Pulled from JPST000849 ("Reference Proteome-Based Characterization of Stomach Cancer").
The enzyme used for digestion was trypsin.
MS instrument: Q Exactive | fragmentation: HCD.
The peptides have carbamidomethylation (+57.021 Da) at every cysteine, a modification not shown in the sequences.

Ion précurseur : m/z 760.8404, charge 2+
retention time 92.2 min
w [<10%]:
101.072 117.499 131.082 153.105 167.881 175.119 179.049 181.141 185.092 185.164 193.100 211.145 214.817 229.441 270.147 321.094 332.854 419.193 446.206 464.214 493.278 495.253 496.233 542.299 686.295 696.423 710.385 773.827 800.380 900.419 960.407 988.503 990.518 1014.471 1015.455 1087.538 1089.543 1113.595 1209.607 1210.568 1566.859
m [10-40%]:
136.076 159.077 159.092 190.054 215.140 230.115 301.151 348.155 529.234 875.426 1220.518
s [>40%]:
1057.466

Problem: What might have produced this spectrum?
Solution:
1) TGAAYPCFCSPQR[Label:13C(6)], 99%

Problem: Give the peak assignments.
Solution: 1057.466 (y8), 136.076 (imm Y), 230.115 (b3), 529.234 (y8 2+), 301.151 (b4), 1220.518 (y9), 159.077 (b2), 101.072 (imm Q), 464.214 (b5), 493.278 (y4), 800.380 (y6), 185.092 (internal-SP), 446.206 (b5-H2O), 960.407 (y7), 131.082 (a2), 181.141 (y1)

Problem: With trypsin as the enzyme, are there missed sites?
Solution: Zero missed sites.

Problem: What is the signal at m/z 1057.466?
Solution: Assignment for m/z 1057.466: y8, i.e. the last 8 residues (PCFCSPQR), charge 1+.

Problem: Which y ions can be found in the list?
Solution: y1, y4, y6, y7, y8 and y9.

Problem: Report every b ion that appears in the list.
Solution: b2, b3, b4 and b5.